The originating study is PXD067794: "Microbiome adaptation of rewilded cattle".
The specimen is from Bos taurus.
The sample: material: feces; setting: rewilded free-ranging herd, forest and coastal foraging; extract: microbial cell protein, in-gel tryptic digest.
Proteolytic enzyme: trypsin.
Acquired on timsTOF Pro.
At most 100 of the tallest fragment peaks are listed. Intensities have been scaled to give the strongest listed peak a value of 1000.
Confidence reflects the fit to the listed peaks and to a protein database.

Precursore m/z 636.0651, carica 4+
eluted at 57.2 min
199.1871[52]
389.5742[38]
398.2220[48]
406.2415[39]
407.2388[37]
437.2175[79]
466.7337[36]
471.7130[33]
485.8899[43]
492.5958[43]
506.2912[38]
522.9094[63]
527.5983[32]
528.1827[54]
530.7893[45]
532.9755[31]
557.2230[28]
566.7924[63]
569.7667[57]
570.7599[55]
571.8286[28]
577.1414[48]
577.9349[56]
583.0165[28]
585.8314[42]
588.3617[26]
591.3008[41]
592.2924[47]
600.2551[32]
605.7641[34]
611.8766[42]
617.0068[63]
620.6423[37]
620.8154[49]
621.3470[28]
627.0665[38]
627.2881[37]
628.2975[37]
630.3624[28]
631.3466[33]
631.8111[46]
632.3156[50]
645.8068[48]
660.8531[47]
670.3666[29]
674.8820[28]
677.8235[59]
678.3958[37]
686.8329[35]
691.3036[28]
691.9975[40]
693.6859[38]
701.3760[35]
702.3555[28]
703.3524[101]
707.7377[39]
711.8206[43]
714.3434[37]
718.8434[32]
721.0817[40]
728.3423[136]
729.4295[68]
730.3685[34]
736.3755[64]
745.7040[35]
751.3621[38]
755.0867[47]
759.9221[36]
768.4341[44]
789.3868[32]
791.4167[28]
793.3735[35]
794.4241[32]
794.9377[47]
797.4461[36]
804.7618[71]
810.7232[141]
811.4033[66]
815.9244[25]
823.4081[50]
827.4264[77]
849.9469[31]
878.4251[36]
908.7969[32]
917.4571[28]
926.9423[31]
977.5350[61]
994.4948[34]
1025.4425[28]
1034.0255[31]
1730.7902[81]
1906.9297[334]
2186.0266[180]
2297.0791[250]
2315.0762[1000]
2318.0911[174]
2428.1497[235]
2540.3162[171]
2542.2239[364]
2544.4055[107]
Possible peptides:
1. LLEDRIAEFTTNLM[Oxidation]EEEEKSK [very likely]
Error: -0.1 ppm
Intensity explained: 30%
Protein's organism: Bos taurus
Residues whose order the peaks leave open: D4-A7, E8-N12, E15-K21
Explained peaks: 406.24 b7++, 569.77 y9++, 631.81 p-NH3++++, 702.36 b12++, 718.84 y12-H2O++, 823.41 b14-H2O++, 878.43 y7, 1025.44 y8, 1730.79 y14, 2186.03 y18, 2297.08 y19-H2O, 2315.08 y19, 2428.15 y20